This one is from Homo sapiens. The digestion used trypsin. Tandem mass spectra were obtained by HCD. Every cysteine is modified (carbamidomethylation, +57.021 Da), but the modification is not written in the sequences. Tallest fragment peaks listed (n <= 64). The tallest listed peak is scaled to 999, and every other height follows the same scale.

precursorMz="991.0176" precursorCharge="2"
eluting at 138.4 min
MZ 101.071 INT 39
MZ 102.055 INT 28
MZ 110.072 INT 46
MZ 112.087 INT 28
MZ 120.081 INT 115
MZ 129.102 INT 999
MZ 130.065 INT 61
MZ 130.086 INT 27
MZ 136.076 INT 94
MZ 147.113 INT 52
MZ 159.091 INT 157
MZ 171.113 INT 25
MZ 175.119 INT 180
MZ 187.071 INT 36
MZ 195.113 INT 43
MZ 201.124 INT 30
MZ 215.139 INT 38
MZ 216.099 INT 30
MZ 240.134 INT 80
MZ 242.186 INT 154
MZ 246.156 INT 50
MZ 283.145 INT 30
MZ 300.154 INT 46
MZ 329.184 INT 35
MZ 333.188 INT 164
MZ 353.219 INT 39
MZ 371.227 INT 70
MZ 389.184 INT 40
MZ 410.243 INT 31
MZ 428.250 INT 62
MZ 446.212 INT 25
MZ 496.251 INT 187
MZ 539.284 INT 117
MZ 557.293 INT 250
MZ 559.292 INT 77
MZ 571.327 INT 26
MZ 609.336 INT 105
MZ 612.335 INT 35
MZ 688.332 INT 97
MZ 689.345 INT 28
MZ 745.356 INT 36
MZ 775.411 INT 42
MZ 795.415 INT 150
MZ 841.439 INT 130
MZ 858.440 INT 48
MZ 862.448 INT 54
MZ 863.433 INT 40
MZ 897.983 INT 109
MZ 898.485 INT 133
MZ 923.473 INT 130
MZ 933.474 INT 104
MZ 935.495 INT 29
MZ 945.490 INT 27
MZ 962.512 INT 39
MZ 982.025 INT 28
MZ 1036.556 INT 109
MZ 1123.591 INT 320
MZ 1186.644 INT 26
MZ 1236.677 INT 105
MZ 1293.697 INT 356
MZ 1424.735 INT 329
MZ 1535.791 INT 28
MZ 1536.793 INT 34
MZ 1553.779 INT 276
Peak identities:
175.119  y_1 +R
246.156  y_2 +A
333.188  y_3 +S
496.251  y_4 +Y
609.336  y_5 +L
795.415  y_6 +W
923.473  y_7 +Q
1036.556  y_8 +L
1123.591  y_9 +S
1236.677  y_10 +L
1293.697  y_11 +G
1424.735  y_12 +M
1553.779  y_13 +E
841.439  y_14²⁺ +K
897.983  y_15²⁺ +I
187.071  b_2 +AD
300.154  b_3 +I
428.250  b_4 +K
557.293  b_5 +E
688.332  b_6 +M
745.356  b_7 +G
858.440  b_8 +L
410.243  b_4-H2O
539.284  b_5-H2O
171.113  internal GL
201.124  internal LS
242.186  internal IK
329.184  internal SLQ
353.219  internal IKE-H2O
371.227  internal IKE
389.184  internal KEM
101.071  imm. Q
102.055  imm. E
112.087  imm. R-NH3
136.076  imm. Y
159.091  imm. W
898.485  y_15²⁺+i
Assignment: ADIKEMGLSLQWLYSAR
ID confidence: secure, 99%
Other possibilities: -
Modifications: none
Calculated mass: 1980.0139 Da
Precursor error: +3.4 ppm
Cleavages seen: 15 of 16
Taxon: Homo sapiens
Stretches of unproven order: A1-D2